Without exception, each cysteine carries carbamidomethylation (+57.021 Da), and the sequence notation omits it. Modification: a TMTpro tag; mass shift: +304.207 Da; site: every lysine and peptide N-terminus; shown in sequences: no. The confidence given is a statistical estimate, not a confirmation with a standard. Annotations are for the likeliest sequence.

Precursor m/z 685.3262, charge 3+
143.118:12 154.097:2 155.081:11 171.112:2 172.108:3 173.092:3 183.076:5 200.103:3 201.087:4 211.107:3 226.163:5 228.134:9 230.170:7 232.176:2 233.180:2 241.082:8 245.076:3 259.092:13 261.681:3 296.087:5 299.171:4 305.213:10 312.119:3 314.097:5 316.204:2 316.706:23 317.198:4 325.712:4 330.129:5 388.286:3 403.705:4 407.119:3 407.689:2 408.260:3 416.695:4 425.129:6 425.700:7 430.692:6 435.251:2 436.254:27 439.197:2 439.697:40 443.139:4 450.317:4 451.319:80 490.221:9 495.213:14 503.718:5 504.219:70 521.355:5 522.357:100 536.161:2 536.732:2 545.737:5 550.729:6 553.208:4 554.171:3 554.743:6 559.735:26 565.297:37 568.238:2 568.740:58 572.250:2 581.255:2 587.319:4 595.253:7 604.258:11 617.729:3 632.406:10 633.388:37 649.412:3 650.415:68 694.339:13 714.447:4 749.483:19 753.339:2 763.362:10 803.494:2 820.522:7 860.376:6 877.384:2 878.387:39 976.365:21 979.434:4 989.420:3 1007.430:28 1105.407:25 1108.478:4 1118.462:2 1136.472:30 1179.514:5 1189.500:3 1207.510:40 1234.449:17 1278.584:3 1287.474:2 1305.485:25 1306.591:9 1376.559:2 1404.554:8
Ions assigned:
* 522.36 = y_2
* 451.32 = y_1
* 650.42 = y_3
* 1207.51 = b_8-H3PO4
* 878.39 = b_5-H3PO4
* 565.30 = b_2
* 633.39 = y_3-NH3
* 1136.47 = b_7-H3PO4
* 1007.43 = b_6-H3PO4
* 436.25 = b_1
* 1105.41 = b_6
* 1305.49 = b_8
* 976.37 = b_5
* 749.48 = y_4
* 1234.45 = b_7
* 694.34 = b_3
* 259.09 = internal EE
* 143.12 = internal AV-CO
* 763.36 = b_4-H3PO4
* 632.41 = y_3-H2O
* 305.21 = cleaved tag
* 228.13 = internal VQ
* 241.08 = internal EE-H2O
* 1404.55 = b_9
* 820.52 = y_5
* 330.13 = internal EEA
* 226.16 = y_1++
* 183.08 = internal EA-H2O
* 201.09 = internal EA
* 299.17 = internal AVQ
* 317.20 = y_3-NH3++
* 325.71 = y_3++
* 408.26 = a_1
* 200.10 = internal QA
* 173.09 = internal EA-CO
* 245.08 = internal DE
* 261.68 = y_2++
* 312.12 = internal EEA-H2O
* 172.11 = internal QA-CO
* 1287.47 = b_8-H2O
* 171.11 = internal AV
* 803.49 = y_5-NH3
* 1376.56 = a_9
Candidates: {"MEES(ph)DEEAVQAK": 0.99}
Modifications: phosphorylation on S4; Formula: C70[13C]14H139N16[15N]4O34PS; Calculated monoisotopic mass: 2052.9572 Da; Error: -0.2 ppm; From protein: Lysine-specific demethylase 2A (KDM2A, Q9Y2K7); Residues: 689-700; Taxon: Homo sapiens

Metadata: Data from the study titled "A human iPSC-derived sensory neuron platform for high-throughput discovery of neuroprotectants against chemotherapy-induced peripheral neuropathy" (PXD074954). The biological source of the sample is Homo sapiens. Conditions of this sample: run type: fraction series; extract: Fe-NTA phosphopeptide enrichment; fraction: 7. Digestion was done with trypsin. MS instrument: Orbitrap Ascend | fragmentation: HCD.